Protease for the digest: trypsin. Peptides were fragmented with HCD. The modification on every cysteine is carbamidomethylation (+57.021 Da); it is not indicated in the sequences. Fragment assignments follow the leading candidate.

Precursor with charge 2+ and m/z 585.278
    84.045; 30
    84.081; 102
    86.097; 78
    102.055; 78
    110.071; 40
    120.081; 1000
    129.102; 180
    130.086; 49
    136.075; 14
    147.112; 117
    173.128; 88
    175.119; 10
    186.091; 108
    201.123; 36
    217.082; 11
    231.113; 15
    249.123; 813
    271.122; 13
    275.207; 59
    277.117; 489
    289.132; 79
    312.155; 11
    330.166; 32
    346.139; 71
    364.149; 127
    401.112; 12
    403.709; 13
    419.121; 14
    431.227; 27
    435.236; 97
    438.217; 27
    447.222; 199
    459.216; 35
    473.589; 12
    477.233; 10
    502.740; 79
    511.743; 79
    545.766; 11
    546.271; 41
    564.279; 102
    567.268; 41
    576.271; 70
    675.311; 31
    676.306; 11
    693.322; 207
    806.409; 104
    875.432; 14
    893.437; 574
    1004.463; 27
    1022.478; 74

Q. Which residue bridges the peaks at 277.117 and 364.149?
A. A difference of 87.032 is observed; it matches serine (S), residue mass 87.032.

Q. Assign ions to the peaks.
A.
- 147.112: y_1 +K
- 275.207: y_2 +K
- 435.236: y_3 +C
- 564.279: y_4 +E
- 693.322: y_5 +E
- 806.409: y_6 +L
- 403.709: y_6(2+)
- 893.437: y_7 +S
- 447.222: y_7(2+)
- 1022.478: y_8 +E
- 511.743: y_8(2+)
- 277.117: b_2 +FE
- 364.149: b_3 +S
- 477.233: b_4 +L
- 129.102: y_1-18
- 130.086: y_1-17
- 546.271: y_4-18
- 675.311: y_5-18
- 875.432: y_7-18
- 438.217: y_7-18(2+)
- 1004.463: y_8-18
- 502.740: y_8-18(2+)
- 346.139: b_3-18
- 249.123: a_2
- 576.271: prec-18(2+)
- 173.128: internal SL-28
- 201.123: internal SL
- 217.082: internal ES
- 289.132: internal CK
- 312.155: internal ESL-18
- 330.166: internal ESL
- 401.112: internal EEC-18
- 419.121: internal EEC
- 84.045: immonium E-18
- 84.081: immonium K-17
- 86.097: immonium L/I
- 102.055: immonium E
- 120.081: immonium F

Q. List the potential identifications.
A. FESLEECKK [99%]

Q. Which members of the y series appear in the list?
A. y1, y2, y3, y4, y5, y6, y7 and y8.

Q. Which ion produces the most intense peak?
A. At m/z 120.081: immonium F, corresponding to the immonium ion of phenylalanine.

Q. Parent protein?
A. Tissue factor pathway inhibitor (TFPI, P10646), residues 94 to 102.